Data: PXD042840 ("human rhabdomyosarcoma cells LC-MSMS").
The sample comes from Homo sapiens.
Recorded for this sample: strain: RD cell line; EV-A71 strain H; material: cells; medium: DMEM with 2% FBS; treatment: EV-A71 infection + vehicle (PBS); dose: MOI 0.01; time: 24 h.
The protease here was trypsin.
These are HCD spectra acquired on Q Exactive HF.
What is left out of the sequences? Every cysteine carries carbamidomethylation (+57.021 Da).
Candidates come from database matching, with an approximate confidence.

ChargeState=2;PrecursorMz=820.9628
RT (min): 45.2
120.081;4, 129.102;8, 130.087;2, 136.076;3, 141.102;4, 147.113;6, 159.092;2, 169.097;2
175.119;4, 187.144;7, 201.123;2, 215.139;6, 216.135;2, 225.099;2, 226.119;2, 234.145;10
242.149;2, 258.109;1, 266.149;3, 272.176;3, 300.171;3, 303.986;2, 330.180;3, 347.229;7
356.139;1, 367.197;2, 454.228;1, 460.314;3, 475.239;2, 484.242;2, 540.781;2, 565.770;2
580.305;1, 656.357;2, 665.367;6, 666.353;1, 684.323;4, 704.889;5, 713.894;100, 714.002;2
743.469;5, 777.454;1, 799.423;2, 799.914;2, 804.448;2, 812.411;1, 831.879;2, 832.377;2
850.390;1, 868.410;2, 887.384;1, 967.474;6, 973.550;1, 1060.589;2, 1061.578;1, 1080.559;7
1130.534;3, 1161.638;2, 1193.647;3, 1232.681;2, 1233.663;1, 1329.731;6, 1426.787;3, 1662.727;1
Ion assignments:
- y14++, 713.89
- y2, 234.15
- y1-H2O, 129.10
- a2, 187.14
- y3, 347.23
- y13, 1329.73
- y13++, 665.37
- y1, 147.11
- b2, 215.14
- y14-H2O++, 704.89
- y7, 743.47
- PA-CO internal, 141.10
- PPA internal, 266.15
- y4, 460.31
- y14, 1426.79
- y11, 1161.64
- y1-NH3, 130.09
- y10, 1060.59
- PPAT internal, 367.20
- y12, 1232.68
- y2-H2O, 216.14
- PA internal, 169.10
- y13-H2O++, 656.36
- LS internal, 201.12
- y9, 973.55
- PPATS internal, 454.23
Peptide candidates:
1) TLPPATSTEPSVILSK	99%
PTMs: none | Formula: C73H125N17O25 | Calculated monoisotopic mass: 1639.9033 Da | Mass error: +4.7 ppm | Explained intensity: 70% | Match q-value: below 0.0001 | From protein: Protein LYRIC (MTDH, Q86UE4) | Protein's organism: Homo sapiens